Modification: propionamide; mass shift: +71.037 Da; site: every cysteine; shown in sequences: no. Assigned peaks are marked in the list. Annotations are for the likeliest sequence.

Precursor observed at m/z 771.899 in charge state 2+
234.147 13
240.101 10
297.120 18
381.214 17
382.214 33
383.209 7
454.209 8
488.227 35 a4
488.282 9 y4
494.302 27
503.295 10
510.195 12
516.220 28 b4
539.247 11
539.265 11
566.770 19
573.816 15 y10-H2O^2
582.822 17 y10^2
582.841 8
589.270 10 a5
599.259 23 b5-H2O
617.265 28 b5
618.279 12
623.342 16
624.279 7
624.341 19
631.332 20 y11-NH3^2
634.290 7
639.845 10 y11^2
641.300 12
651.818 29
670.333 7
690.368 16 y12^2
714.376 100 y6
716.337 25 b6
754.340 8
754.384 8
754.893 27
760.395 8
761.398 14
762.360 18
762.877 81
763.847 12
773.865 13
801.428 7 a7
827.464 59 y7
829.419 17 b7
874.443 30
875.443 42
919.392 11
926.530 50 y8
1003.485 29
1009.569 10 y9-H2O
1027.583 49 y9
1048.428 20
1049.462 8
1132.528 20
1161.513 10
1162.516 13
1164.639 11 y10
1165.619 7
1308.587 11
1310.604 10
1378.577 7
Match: YTNHTVLPEALER
Est. probability: 0.99
PTMs: none | Theoretical neutral mass: 1541.7838 Da | Share of listed intensity explained: 43% | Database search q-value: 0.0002

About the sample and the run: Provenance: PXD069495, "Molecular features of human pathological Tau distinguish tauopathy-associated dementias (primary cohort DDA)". In terms of species, the sample is from Homo sapiens. Recorded for this sample: material: cerebral cortex; clinical group: Alzheimer disease; extract: sarkosyl-insoluble fraction. Protein cleavage by trypsin. Instrument used: timsTOF Pro.